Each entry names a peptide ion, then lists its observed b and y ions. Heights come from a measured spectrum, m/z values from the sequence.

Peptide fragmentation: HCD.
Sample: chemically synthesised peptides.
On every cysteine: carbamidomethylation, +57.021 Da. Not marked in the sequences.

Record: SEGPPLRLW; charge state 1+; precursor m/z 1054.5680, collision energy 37
838.49 <999> (y7)
274.10 <375> (b3)
737.39 <364> (b7)
781.47 <223> (y6)
371.16 <162> (b4)
217.08 <151> (b2)
468.21 <137> (b5)
474.28 <102> (y3)
581.29 <94> (b6)
850.48 <65> (b8)
318.18 <43> (y2)
587.37 <37> (y4)
684.42 <36> (y5)
967.54 <28> (y8)
205.10 <21> (y1)

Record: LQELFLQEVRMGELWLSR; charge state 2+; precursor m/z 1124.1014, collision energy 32
371.19 <999> (b3)
175.12 <967> (y1)
242.15 <695> (b2)
674.40 <581> (y5)
623.84 <336> (y10^2+)
262.15 <314> (y2)
631.34 <294> (b5)
991.50 <272> (y8)
1246.67 <249> (y10)
484.28 <247> (b4)
939.01 <237> (y15^2+)
1100.60 <234> (b9)
860.46 <204> (y7)
375.24 <198> (y3)
1573.80 <195> (b13)
1387.74 <163> (b11)

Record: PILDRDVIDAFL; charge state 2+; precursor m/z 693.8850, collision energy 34
519.28 <999> (b9^2+)
1037.56 <657> (b9)
1108.60 <637> (b10)
279.17 <477> (y2)
211.14 <247> (b2)
809.45 <185> (b7)
405.23 <177> (b7^2+)
554.80 <158> (b10^2+)
355.70 <137> (b6^2+)
922.54 <131> (b8)
1176.63 <127> (y10)
132.10 <121> (y1)
710.38 <101> (b6)
1255.67 <93> (b11)
461.77 <57> (b8^2+)
1063.54 <38> (y9)
324.23 <30> (b3)
1289.71 <26> (y11)
595.36 <23> (b5)
948.51 <19> (y8)
439.26 <16> (b4)
792.41 <11> (y7)
350.21 <9> (y3)
578.32 <7> (y5)
465.23 <4> (y4)
628.34 <4> (b11^2+)